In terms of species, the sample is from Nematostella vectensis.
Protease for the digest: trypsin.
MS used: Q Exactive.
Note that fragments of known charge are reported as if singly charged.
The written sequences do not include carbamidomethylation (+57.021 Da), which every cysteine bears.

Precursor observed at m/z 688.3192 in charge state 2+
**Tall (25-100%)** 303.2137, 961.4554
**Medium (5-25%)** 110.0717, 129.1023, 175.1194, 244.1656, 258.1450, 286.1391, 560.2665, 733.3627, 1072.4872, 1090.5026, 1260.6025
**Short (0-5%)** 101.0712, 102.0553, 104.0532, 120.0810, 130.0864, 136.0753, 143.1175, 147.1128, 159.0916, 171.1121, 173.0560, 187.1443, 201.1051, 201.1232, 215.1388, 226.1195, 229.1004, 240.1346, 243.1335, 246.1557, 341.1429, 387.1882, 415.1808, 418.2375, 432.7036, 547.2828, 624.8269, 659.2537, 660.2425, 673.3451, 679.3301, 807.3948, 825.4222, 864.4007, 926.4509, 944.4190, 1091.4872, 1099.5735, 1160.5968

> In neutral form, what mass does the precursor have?
1374.624 Da, which is the difference m/z − 1.00728 multiplied by 2.

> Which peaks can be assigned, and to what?
175.1194 -> y1; 303.2137 -> y2; 418.2375 -> y3; 547.2828 -> y4; 733.3627 -> y5; 864.4007 -> y6; 432.7036 -> y6 2+; 961.4554 -> y7; 1090.5026 -> y8; 1260.6025 -> y10; 173.0560 -> b2; 286.1391 -> b3; 415.1808 -> b4; 944.4190 -> y7-NH3; 1072.4872 -> y8-H2O; 258.1450 -> a3; 387.1882 -> a4; 143.1175 -> internal GI-CO; 171.1121 -> internal GI; 201.1051 -> internal PM-CO; 215.1388 -> internal IE-CO; 229.1004 -> internal PM; 243.1335 -> internal IE; 102.0553 -> imm E; 104.0532 -> imm M; 159.0916 -> imm W

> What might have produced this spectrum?
DGIEPMWEDKR, high, 99%